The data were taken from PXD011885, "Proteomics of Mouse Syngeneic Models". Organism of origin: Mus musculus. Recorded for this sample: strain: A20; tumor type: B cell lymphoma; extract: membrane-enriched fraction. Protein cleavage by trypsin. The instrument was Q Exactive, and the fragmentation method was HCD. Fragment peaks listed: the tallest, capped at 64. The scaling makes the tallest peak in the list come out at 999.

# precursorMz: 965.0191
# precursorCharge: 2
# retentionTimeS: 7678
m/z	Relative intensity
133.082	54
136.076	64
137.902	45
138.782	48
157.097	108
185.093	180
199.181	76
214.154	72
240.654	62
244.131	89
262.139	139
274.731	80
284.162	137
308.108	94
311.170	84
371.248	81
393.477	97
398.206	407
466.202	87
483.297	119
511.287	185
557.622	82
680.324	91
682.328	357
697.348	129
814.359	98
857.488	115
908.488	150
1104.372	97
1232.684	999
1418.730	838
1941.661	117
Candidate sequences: {"SPVNLGEPNILIC[Carbamidomethyl]FIDK": "99%"}
Calculated mass: 1928.0077 Da; Backbone bonds with an ion: 8 of 16; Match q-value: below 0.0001; Order taken from the database: S1-P2, G6-E7, P8-I10, C13-I15, D16-K17
Annotation: 157.097 = a2, 185.093 = b2, 244.131 = y2-H2O, 262.139 = y2, 284.162 = b3, 308.108 = int. C[Carbamidomethyl]F, 311.170 = int. PVN, 398.206 = b4, 511.287 = b5, 680.324 = b7-NH3, 682.328 = y5, 697.348 = b7, 908.488 = y7, 1232.684 = y10, 1418.730 = y12